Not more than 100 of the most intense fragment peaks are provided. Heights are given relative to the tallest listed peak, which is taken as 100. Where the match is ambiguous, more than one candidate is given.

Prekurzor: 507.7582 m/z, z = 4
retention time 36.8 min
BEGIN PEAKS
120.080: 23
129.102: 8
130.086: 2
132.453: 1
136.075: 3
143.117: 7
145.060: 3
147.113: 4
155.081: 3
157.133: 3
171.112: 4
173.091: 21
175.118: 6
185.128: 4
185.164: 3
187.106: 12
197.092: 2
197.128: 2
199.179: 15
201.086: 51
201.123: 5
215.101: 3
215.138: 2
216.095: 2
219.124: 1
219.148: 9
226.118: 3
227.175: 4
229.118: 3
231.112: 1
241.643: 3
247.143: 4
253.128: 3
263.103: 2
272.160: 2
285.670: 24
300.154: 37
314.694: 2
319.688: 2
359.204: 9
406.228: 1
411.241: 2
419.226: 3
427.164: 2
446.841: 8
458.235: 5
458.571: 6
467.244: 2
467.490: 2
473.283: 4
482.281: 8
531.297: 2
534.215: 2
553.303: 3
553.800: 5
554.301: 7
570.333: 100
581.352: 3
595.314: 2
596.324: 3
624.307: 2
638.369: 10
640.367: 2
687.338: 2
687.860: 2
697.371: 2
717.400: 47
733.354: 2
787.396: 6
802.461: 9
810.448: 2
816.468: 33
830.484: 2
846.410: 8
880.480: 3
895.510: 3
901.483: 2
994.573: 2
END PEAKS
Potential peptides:
1. GSQFDSQHFVGSIGVAHVR - 90%
Modifications: none
Precursor mass error: +3.1 ppm
Cleavages seen: 8 of 18
Taxon: Caenorhabditis elegans
Residues whose order the peaks leave open: G1-S2, Q3-F9, G11-I13, H17-V18
Explained peaks: 175.118: y1, 411.241: y3, 482.281: y4, 241.643: y4++, 581.352: y5, 638.369: y6, 319.688: y6++, 895.510: y9, 994.573: y10, 145.060: b2, 120.080: immonium F

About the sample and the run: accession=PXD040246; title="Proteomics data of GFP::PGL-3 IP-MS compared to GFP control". The sample was prepared from Caenorhabditis elegans. Sample details: material: embryos; treatment: heat stress (26 °C); extract: GFP-Trap immunoprecipitation. Protease for the digest: trypsin. Acquired on Orbitrap Exploris 480 with HCD.